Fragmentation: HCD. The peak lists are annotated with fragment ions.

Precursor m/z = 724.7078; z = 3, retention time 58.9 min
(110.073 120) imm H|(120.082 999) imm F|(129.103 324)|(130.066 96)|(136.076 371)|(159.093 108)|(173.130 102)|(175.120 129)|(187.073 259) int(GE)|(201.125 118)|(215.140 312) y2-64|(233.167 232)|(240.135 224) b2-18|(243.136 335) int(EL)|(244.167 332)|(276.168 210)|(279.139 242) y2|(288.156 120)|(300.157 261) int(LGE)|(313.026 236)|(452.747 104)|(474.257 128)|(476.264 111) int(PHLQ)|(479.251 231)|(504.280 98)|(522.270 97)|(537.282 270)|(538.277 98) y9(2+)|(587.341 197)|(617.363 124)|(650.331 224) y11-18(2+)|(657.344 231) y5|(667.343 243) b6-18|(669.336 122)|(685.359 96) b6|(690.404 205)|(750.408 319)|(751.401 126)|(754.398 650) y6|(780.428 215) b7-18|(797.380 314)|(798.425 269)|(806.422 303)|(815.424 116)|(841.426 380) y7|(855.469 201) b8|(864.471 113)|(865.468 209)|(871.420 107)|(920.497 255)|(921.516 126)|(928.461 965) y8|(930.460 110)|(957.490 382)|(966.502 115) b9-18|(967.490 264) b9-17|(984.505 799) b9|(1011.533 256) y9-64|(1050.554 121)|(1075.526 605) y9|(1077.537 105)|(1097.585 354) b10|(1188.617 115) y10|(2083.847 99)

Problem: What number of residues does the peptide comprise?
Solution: 19 residues in total.

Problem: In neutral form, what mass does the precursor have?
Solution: In daltons, 2171.102, from (m/z − 1.00728) × 3.

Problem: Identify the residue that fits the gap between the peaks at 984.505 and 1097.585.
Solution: Taking the difference yields 113.080, in agreement with leucine or isoleucine (L/I), residue mass 113.084.

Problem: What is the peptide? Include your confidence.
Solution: EKNEALLGELFSSPHLQM[+15.9949]L
Certainty: very high, 99%

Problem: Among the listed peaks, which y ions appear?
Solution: y2, y5, y6, y7, y8, y9 and y10.